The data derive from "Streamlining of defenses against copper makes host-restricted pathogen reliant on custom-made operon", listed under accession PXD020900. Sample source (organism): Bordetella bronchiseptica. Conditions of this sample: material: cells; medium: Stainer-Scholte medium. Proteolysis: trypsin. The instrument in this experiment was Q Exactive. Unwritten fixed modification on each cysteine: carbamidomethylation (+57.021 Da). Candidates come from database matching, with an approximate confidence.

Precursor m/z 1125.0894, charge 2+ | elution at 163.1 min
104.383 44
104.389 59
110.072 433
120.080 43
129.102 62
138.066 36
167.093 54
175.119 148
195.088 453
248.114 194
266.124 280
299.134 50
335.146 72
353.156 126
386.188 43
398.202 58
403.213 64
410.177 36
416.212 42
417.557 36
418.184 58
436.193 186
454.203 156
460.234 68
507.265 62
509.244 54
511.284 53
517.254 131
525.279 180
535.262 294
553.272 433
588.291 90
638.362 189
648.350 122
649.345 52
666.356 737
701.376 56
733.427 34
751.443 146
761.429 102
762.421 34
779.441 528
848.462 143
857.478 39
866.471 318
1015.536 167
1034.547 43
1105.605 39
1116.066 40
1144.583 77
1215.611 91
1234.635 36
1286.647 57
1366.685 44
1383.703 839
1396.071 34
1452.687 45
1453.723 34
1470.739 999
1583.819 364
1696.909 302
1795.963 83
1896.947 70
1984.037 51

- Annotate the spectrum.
  175.119  y_1 +R
403.213  y_3 +PM
460.234  y_4 +G
517.254  y_5 +G
588.291  y_6 +A
701.376  y_7 +I
1015.536  y_11
1144.583  y_12 +E
1215.611  y_13 +A
1286.647  y_14 +A
1383.703  y_15 +P
1470.739  y_16 +S
1583.819  y_17 +I
1696.909  y_18 +L
1795.963  y_19 +V
1984.037  y_21 +ST
195.088  b_2 +HG
266.124  b_3 +A
353.156  b_4 +S
454.203  b_5 +T
553.272  b_6 +V
666.356  b_7 +L
779.441  b_8 +I
866.471  b_9 +S
1105.605  b_12 +PAA
1234.635  b_13 +E
386.188  y_3-NH3
1366.685  y_15-NH3
1453.723  y_16-NH3
248.114  b_3-H2O
335.146  b_4-H2O
436.193  b_5-H2O
535.262  b_6-H2O
648.350  b_7-H2O
761.429  b_8-H2O
848.462  b_9-H2O
167.093  a_2
525.279  a_6
638.362  a_7
751.443  a_8
110.072  imm H

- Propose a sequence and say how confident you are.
  HGASTVLISPAAEGTGVIAGGPMR 99%